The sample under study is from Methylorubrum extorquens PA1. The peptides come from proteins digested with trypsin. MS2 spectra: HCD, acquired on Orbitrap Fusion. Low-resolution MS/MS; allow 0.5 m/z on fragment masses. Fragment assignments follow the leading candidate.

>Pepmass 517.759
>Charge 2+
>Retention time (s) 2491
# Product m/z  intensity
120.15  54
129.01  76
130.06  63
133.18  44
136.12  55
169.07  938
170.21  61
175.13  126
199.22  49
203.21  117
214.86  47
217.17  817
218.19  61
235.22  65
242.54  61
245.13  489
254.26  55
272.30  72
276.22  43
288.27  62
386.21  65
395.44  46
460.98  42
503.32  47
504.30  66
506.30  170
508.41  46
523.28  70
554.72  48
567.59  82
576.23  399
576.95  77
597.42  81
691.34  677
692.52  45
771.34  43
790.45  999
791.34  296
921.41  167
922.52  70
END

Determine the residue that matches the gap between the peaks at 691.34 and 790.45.
The two peaks differ by 99.11; this matches valine (V), residue mass 99.07.

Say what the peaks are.
175.13 y1
288.27 y2
576.23 y4
691.34 y5
790.45 y6
921.41 y7
245.13 b2
217.17 a2
692.52 y5 M+1
791.34 y6 M+1
922.52 y7 M+1

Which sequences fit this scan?
LMVDC(cam)QLR (very strong, 99%)

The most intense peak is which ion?
Assignment for m/z 790.45: y6, i.e. the last 6 residues (VDCQLR), charge 1+.

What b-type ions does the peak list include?
b2.

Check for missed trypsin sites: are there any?
It has none.